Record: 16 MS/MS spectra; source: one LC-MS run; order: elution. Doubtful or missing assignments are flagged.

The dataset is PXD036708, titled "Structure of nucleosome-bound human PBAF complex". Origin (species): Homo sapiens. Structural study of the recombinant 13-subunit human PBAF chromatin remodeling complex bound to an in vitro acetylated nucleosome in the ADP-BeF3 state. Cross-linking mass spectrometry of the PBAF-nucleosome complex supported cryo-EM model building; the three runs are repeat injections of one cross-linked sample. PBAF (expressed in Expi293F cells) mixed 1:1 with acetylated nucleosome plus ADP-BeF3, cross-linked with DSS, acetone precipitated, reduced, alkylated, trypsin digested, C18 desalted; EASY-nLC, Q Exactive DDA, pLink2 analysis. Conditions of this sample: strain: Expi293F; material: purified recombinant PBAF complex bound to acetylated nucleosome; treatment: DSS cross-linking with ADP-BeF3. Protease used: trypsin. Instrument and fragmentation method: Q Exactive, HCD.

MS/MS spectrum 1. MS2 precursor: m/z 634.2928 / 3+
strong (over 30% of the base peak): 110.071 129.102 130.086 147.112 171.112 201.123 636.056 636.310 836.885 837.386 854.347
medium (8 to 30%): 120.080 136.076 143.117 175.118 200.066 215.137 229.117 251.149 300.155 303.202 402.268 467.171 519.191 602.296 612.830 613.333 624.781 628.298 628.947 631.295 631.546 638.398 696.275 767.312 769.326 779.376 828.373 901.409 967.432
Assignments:
110.071	imm. H
129.102	y1-H2O
147.112	y1
201.123	a2
130.086	y1-NH3
837.386	y16^2+ isotope
836.885	y16^2+
229.117	b2
303.202	y3
402.268	y4
901.409	y17^2+
638.398	y6
628.298	p-H2O^3+
ID: VEDSSSNGQAHIHVVGVK plus a calcium ion in place of two protons (+37.947 Da), site not determined
P(correct): 40%

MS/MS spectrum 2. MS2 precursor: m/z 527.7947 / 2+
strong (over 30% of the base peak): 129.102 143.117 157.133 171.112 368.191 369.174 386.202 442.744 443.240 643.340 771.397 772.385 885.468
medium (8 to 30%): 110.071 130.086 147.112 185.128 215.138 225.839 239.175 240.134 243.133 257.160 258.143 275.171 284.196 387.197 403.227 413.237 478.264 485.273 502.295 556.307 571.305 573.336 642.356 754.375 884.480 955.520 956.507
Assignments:
171.112	b2
143.117	a2
129.102	y1-H2O
771.397	y7
386.202	y7^2+
368.191	internal S[-18.0106]AVQ
157.133	internal AI-CO
442.744	y8^2+
369.174	internal ES[-18.0106]AV
258.143	y2-NH3
884.480	y8
284.196	b3
240.134	internal S[-18.0106]AV
243.133	internal IE
147.112	y1
642.356	y6
185.128	internal AI
955.520	y9
485.273	y4-NH3
215.138	internal IE-CO
257.160	y2-H2O
413.237	b4
478.264	y9^2+
754.375	y7-NH3
130.086	y1-NH3
556.307	y5-NH3
502.295	y4
573.336	y5
275.171	y2
403.227	y3
ID: VAIES[-18.0106]AVQQK
P(correct): 90%
Modifications: dehydration on S5 | Precursor mass error: -6.6 ppm | Bonds covered: 9 of 9

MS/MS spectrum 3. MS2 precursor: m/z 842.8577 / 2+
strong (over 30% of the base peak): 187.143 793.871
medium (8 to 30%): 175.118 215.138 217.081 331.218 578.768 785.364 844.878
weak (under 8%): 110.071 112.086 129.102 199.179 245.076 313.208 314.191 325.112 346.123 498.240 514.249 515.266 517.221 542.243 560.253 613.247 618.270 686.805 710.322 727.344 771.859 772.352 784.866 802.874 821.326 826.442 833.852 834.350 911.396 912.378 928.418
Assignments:
793.871	p-H3PO4^2+
187.143	a2
175.118	y1
331.218	y2
215.138	b2
578.768	y10-H3PO4^2+
217.081	internal TD
346.123	internal TDE
834.350	p-NH3^2+
686.805	y12-H3PO4^2+
833.852	p-H2O^2+
112.086	imm. R-NH3
515.266	y4-H3PO4
727.344	y6-H3PO4
245.076	internal DE
314.191	y2-NH3
313.208	y2-H2O
928.418	y8-H3PO4
514.249	y9-H3PO4^2+
542.243	b5-H2O
560.253	b5
613.247	y4
ID: TLTDEVNSPDS[+79.9663]DRR
P(correct): 95%
Modifications: phosphorylation on S11 | Precursor mass error: -5.5 ppm | Bonds covered: 5 of 13

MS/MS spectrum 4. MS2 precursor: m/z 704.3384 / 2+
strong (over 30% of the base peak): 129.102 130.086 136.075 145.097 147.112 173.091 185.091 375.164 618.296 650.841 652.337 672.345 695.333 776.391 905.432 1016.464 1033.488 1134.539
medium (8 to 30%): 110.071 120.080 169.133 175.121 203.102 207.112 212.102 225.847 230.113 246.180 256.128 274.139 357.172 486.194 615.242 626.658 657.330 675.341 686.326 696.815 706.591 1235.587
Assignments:
145.097	a2
173.091	b2
905.432	y8
695.333	p-H2O^2+
776.391	y7
129.102	y1-H2O
147.112	y1
130.086	y1-NH3
618.296	y11^2+
1033.488	y9
1134.539	y10
185.091	internal TT-H2O
1016.464	y9-NH3
230.113	internal TQ
120.080	imm. F
1235.587	y11
256.128	b3-H2O
675.341	y6
357.172	b4-H2O
246.180	y2
657.330	y6-H2O
274.139	b3
203.102	internal TT
212.102	internal TQ-H2O
ID: TATTQETD[-18.0106]GFQVK
P(correct): 80%

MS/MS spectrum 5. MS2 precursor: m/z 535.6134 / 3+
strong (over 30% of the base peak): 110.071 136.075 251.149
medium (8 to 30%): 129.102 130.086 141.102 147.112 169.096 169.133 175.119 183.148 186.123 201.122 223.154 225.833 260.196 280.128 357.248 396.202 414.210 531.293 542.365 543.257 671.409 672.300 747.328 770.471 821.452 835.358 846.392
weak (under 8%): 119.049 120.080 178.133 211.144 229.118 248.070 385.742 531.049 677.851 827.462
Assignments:
136.075	imm. Y
110.071	imm. H
251.149	b2
223.154	a2
672.300	b5
671.409	y5
147.112	y1
357.248	y3
129.102	y1-H2O
835.358	b6
396.202	b3-H2O
201.122	internal VE-CO
130.086	y1-NH3
183.148	internal PL-CO
543.257	b4
770.471	y6
542.365	y4
260.196	y2
414.210	b3
211.144	internal PL
229.118	internal VE
677.851	y10^2+
385.742	y6^2+
ID: HLYEEYVEK[+57.0215]PLK
P(correct): 75%

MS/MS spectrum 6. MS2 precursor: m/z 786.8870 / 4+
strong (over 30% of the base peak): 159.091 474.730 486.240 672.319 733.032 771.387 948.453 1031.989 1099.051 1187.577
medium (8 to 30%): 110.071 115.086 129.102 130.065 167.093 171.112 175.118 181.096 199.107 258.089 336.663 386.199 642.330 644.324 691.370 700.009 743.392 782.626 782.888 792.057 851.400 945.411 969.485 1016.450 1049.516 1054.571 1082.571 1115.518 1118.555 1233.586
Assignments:
948.453	y8
474.730	y8^2+
771.387	b6
672.319	b5
1031.989	y18^2+
733.032	b19^3+
159.091	imm. W
1099.051	b19^2+
1187.577	y21^2+
486.240	b4
110.071	imm. H
743.392	a6
644.324	a5
181.096	internal PT-H2O
691.370	y6
851.400	y7
175.118	y1
1082.571	b9
969.485	b8
792.057	y21^3+
386.199	b6^2+
1118.555	y10
700.009	b18^3+
199.107	internal PT
1049.516	b18^2+
1054.571	a9
258.089	internal PC[+57.0215]
336.663	b5^2+
171.112	internal AV
782.626	p-NH3^4+
1233.586	y11
ID: RNSQWVPTLPNSSHH[+57.0215]LDAVPC[+57.0215]STTINR
P(correct): 20%
Runners-up: RNSQWVPTLPNSSH[+57.0215]HLDAVPC[+57.0215]STTINR (confidence 20%)
These differ only in where the modification sits.

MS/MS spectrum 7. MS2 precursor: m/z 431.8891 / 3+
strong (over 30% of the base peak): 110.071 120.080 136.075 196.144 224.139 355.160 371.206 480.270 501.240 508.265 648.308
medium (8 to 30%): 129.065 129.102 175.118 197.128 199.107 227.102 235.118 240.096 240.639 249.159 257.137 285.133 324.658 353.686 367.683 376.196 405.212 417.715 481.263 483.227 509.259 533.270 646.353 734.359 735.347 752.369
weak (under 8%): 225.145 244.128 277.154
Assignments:
120.080	imm. F
648.308	y5
136.075	imm. Y
501.240	y4
509.259	y8^2+
249.159	a2
533.270	b4
175.118	y1
324.658	y5^2+
405.212	b3
646.353	b5
483.227	y4-H2O
277.154	b2
ID: YLQQIFES[-18.0106]QR
P(correct): 55%
Runners-up: YLQQIFE[-18.0106]SQR (confidence 35%)
These differ only in where the modification sits.

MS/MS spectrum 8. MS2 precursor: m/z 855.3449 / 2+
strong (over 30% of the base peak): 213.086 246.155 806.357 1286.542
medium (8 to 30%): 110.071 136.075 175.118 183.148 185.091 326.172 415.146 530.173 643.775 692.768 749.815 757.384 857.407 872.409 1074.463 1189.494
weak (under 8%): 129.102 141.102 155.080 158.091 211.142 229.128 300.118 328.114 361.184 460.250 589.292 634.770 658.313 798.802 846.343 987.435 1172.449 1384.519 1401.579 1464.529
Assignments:
806.357	p-H3PO4^2+
246.155	y2
213.086	internal PD
1286.542	y12-H3PO4
643.775	y12-H3PO4^2+
185.091	internal PD-CO
757.384	y7-H3PO4
175.118	y1
1074.463	y10-H3PO4
872.409	y8-H3PO4
749.815	y14-H3PO4^2+
326.172	b3
183.148	a2
1189.494	y11-H3PO4
530.173	internal PDSDD
692.768	y12^2+
415.146	internal DPDS
1401.579	y13-H3PO4
460.250	y4
987.435	y9-H3PO4
658.313	y6-H3PO4
361.184	y3
846.343	p-H2O^2+
211.142	b2
158.091	y1-NH3
589.292	y5
1384.519	y12
798.802	y14^2+
1172.449	y10
1464.529	b13
300.118	internal PDS
229.128	y2-NH3
328.114	internal DPD
ID: IPDPDSDDVS[+79.9663]EVDAR
P(correct): 99%
Modifications: phosphorylation on S10 | Precursor mass error: -4.5 ppm | Bonds covered: 9 of 14

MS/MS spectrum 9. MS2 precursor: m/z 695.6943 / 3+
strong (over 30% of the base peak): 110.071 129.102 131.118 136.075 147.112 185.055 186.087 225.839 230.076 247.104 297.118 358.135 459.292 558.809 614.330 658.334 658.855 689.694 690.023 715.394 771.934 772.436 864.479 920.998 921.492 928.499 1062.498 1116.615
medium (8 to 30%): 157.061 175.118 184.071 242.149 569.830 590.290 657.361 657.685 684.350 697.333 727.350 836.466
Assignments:
864.479	y15^2+
690.023	p-NH3^3+
230.076	b2
110.071	imm. H
715.394	y12^2+
459.292	y4
129.102	y1-H2O
772.436	y13^2+ isotope
658.855	y11^2+
558.809	y9^2+
771.934	y13^2+
186.087	internal QG
1116.615	y9
928.499	y16^2+
136.075	imm. Y
614.330	y10-H2O^2+
689.694	p-H2O^3+
147.112	y1
358.135	b3
658.334	internal PFYHL
242.149	internal QL
ID: N[+0.9840]NQGQLIAEPFYHLPSKK
P(correct): 60%
Runners-up: NN[+0.9840]QGQLIAEPFYHLPSKK (confidence 30%)
These differ only in where the modification sits.

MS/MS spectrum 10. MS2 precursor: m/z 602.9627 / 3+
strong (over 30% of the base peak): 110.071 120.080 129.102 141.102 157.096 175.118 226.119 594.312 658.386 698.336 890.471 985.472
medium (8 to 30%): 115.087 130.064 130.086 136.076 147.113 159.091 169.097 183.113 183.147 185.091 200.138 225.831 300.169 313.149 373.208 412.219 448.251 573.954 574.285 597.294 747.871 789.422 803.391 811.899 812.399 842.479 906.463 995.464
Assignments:
698.336	y12^2+
120.080	imm. F
157.096	a2
129.102	y1-H2O
185.091	b2
574.285	y15^3+ isotope
147.113	y1
412.219	b4
573.954	y15^3+
130.086	y1-NH3
747.871	y13^2+
812.399	y14^2+ isotope
313.149	b3
597.294	p-NH3^3+
811.899	y14^2+
803.391	y14-NH3^2+
ID: SPQVPAAQQMLNFPEK and a sodium ion in place of a proton (+21.982 Da), position not fixed by the fragments
P(correct): 40%

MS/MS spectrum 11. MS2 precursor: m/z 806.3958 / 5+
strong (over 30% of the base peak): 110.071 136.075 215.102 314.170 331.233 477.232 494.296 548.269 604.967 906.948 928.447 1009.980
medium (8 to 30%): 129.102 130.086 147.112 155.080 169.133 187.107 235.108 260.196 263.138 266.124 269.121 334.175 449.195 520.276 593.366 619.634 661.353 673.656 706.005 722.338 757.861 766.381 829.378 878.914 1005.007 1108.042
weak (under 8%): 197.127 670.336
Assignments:
906.948	y15^2+
136.075	imm. Y
110.071	imm. H
604.967	y15^3+
129.102	y1-H2O
147.112	y1
1005.007	y17^2+
661.353	b6-H2O
130.086	y1-NH3
619.634	b17^3+
670.336	y17^3+
ID: RHQGTVTEDKN[-17.0265]NASHVVYPVPGNLEEEEWVRPVMK
P(correct): 15%
Runners-up: RHQGTVTEDKNN[-17.0265]ASHVVYPVPGNLEEEEWVRPVMK (confidence 15%)
These differ only in where the modification sits.

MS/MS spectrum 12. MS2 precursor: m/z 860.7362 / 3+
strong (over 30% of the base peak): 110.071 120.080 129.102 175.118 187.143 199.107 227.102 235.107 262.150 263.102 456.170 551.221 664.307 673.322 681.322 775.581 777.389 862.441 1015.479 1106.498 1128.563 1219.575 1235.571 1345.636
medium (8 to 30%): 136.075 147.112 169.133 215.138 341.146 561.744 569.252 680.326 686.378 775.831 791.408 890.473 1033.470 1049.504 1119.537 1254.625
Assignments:
235.107	a2
673.322	y11^2+
456.170	internal PEND
777.389	y6
1345.636	y11
263.102	b2
664.307	y5
120.080	imm. F
1235.571	b10
227.102	internal PE
175.118	y1
551.221	y4
199.107	internal PE-CO
262.150	y2
890.473	y7
1119.537	y9
341.146	internal PEN
569.252	internal PENDI
561.744	b9^2+
ID: DFLSC[+57.0215]RP[+15.9949]TEIPENDILLC[+57.0215]ESR
P(correct): 55%
Runners-up: DFLSC[+57.0215]RPTEIP[+15.9949]ENDILLC[+57.0215]ESR (confidence 10%)
These differ only in where the modification sits.

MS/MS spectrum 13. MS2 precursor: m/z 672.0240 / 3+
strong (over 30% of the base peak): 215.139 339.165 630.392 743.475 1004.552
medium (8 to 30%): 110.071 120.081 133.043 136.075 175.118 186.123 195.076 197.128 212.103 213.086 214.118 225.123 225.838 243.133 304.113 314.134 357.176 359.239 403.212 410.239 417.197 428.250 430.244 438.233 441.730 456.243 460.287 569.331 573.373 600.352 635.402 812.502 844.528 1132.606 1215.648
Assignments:
630.392	y6
1004.552	y9
339.165	b3-H2O
743.475	y7
215.139	a2
456.243	b4
175.118	y1
460.287	y4
844.528	y8
357.176	b3
314.134	internal TET[-18.0106]
438.233	b4-H2O
569.331	b5
212.103	internal T[-18.0106]Q
243.133	b2
573.373	y5
225.123	b2-H2O
359.239	y3
133.043	imm. C(cam)
214.118	internal NV
186.123	internal NV-CO
195.076	internal ET[-18.0106]-H2O
1215.648	y11
213.086	internal ET[-18.0106]
1132.606	y10
428.250	a4
ID: ELNVITET[-18.0106]QC[+57.0215]TLGLTALR
P(correct): 75%
Runners-up: ELNVIT[-18.0106]ETQC[+57.0215]TLGLTALR (confidence 10%)
These differ only in where the modification sits.

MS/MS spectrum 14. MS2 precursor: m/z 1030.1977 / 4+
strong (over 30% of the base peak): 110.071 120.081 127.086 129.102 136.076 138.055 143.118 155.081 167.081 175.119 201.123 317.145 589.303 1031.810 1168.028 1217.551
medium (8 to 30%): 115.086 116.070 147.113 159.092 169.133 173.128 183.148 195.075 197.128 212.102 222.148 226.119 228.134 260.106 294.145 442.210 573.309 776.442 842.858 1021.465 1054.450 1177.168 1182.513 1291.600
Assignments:
120.081	imm. F
1168.028	y22^2+
1217.551	y23^2+
317.145	y4
573.309	b6
212.102	internal GPG
1182.513	y32^3+
260.106	b3
442.210	b5-H2O
ID: AMGISIPS[+79.9663]PVM[+15.9949]ENNFVDLTEDTEEPKKTDVAEC[+57.0215]GPGGS
P(correct): 50%

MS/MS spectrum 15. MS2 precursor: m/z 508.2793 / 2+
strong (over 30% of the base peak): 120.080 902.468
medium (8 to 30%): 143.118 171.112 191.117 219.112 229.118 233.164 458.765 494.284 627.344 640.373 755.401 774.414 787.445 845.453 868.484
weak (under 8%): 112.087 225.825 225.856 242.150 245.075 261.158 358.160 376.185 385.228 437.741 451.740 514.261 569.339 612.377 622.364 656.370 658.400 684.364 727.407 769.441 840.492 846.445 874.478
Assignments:
120.080	imm. F
143.118	a2
171.112	b2
233.164	internal FL-CO
627.344	y5
845.453	y7
191.117	internal AF-CO
774.414	y6
219.112	internal AF
242.150	b3
514.261	y4
261.158	internal FL
112.087	imm. R-NH3
ID: GLAFLD[-18.0106]ELR
P(correct): 60%
Runners-up: GLAFLDE[-18.0106]LR (confidence 25%)
These differ only in where the modification sits.

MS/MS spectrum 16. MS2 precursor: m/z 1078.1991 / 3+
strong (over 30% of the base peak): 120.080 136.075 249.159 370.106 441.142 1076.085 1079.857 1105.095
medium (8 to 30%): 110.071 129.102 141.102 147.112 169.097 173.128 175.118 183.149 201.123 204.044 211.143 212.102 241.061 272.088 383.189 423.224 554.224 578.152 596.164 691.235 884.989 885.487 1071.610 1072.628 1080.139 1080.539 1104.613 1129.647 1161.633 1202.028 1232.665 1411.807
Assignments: nothing assigned
ID: unassigned